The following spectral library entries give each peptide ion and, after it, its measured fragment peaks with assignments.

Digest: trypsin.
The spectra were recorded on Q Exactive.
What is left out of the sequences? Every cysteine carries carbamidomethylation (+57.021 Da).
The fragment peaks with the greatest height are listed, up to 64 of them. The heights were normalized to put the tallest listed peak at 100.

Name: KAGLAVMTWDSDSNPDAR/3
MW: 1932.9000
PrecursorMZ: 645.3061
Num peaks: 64
102.055 5
104.053 12 imm(M)
110.071 2
120.081 5 b3-H2O++
129.066 4 int. AG
129.102 25
130.065 28
130.086 5
132.081 12
136.075 6
143.118 5 int. GL-CO
147.112 7
157.060 5
158.092 4 y1-NH3
159.091 85 imm(W)
160.078 4
170.060 5
171.112 4 int. GL
175.070 6 int. DS-CO
175.119 19 y1
185.056 2 int. DS-H2O
187.086 7
199.180 10
202.083 4 int. SN
203.066 9 int. DS
205.101 3 int. MT-CO
213.086 5 int. PD
229.129 2 y2-NH3
229.621 5 y4++
233.093 2 int. MT
242.148 13 int. AGL
245.075 5
246.155 100 y2
258.143 2
260.138 10 int. TW-CO
285.087 12
288.134 9 int. TW
300.082 2
302.112 6 int. WD
313.185 9 int. AGLA
313.220 2
341.217 5 int. GLAV
344.154 5 y3-NH3
361.182 5 y3
370.243 3 b4
403.161 7 int. TWD
412.253 5
413.286 2 a5
441.212 9 y4-NH3
441.277 9 b5
458.235 36 y4
512.352 6 a6
538.222 6
540.349 24 b6
572.272 8 y5
659.309 37 y6
671.388 19 b7
754.427 11 b8-H2O
772.442 13 b8
774.327 16 y7
861.368 37 y8
958.377 2 y9-H2O
976.391 21 y9
1162.472 5 y10
P(correct): 0.99

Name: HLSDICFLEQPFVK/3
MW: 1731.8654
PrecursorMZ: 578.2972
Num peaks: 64
101.069 4 imm(Q)
102.056 4 imm(E)
110.072 30 imm(H)
116.017 8
120.081 100 imm(F)
129.066 5
129.103 8 y1-H2O
130.087 11 y1-NH3
133.043 31 imm(C(cam))
136.076 13
138.066 2
147.113 14 y1
159.092 2
175.119 2
178.134 3
183.149 2
205.102 5
208.108 2
212.104 2
215.139 2 int. LE-CO
217.134 13 int. PF-CO
219.149 3
221.092 3
223.155 17 a2
226.118 2 int. QP
228.171 2 y2-H2O
230.114 2 int. EQ-CO
233.165 6 int. FL-CO
240.098 5 int. EQ-H2O
243.135 2 int. LE
245.129 24 int. PF
246.181 15 y2
251.150 33 b2
258.108 6 int. EQ
261.160 4 int. FL
280.111 2
290.159 2
316.149 2 int. LSD
318.160 2
338.182 3 b3
344.197 9 int. PFV
393.249 5 y3
420.226 2
435.200 6 b4-H2O
453.208 46 b4
471.293 3
484.218 3
490.303 46 y4
538.302 13 a5
566.295 20 b5
583.317 2
600.351 5
601.340 11 y5-NH3
618.362 2 y5
635.314 15
726.326 20 b6
729.391 3 y6-H2O
747.404 11 y6
760.305 2
845.386 2
860.487 4 y7
873.392 7 b7
1007.555 6 y8
1570.146 2
P(correct): 0.99

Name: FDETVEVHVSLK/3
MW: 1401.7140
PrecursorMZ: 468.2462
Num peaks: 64
101.071 2
103.055 5
110.072 9 imm(H)
120.081 100 imm(F)
129.103 24 y1-H2O
130.087 8 y1-NH3
136.076 10
147.113 9 y1
157.097 2
157.134 7
173.129 11 int. TV-CO
175.119 1
181.061 4
185.092 3
185.129 3
191.118 2
199.181 3
201.124 7 int. TV
203.103 7
213.087 4
217.082 8 int. DE-CO
217.097 11
229.119 5 int. VE
235.108 11 a2
237.135 6 int. VH
245.077 10 int. DE
263.103 7 b2
273.120 1
291.167 2
294.146 1
312.156 2 int. ETV-H2O
324.168 2 int. HVS
328.114 7 int. DET-H2O
330.167 2 int. ETV
336.202 2 int. VHV
346.125 5 int. DET
347.229 10 y3
348.168 1 int. EVH-H2O
366.177 8 int. EVH
404.251 1
417.272 3
437.251 3 int. HVSL
446.298 9 y4
465.246 9 int. VEVH
518.298 2
534.269 4
538.300 2
566.296 2
583.357 15 y5
608.306 2
611.326 2
634.307 2
636.303 2
647.346 2
651.350 2
682.424 11 y6
750.386 4
781.376 6
793.457 3 y7-H2O
811.469 28 y7
845.419 2
901.442 1
910.534 10 y8
1011.583 2 y9
P(correct): 0.99

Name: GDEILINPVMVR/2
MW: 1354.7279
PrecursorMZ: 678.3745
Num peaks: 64
102.056 11 imm(E)
110.072 5
120.081 23
127.051 6
129.102 16
130.086 5
136.076 14
145.061 7 a2
147.113 10
169.061 6
173.056 26 b2
175.119 17 y1
183.149 23
183.186 15
186.088 10
191.118 5
197.129 8 int. PV
198.996 8
199.181 21 int. IL-CO
211.144 11
211.181 16
215.139 6 int. EI-CO
227.175 10 int. IL
228.135 5 int. IN
239.176 8
243.134 7 int. EI
270.182 9
286.139 7
288.204 5
302.098 43 b3
310.177 5
334.140 17
340.187 9
342.192 8
365.219 9
369.176 8
370.161 7
387.187 11 a4
415.184 22 b4
470.289 5
500.273 8 a5
518.295 13
528.267 7 b5
584.324 7 y5-NH3
601.349 54 y5
631.380 5
681.375 14
698.370 9 y6-NH3
714.458 15
715.393 83 y6
715.462 33
809.412 23
828.476 100 y7
874.463 27
937.562 7
941.562 97 y8
957.589 6
958.588 17
1013.507 20
1054.648 9 y9
1071.674 9
1117.585 28
1128.534 50
1169.730 9
P(correct): 0.99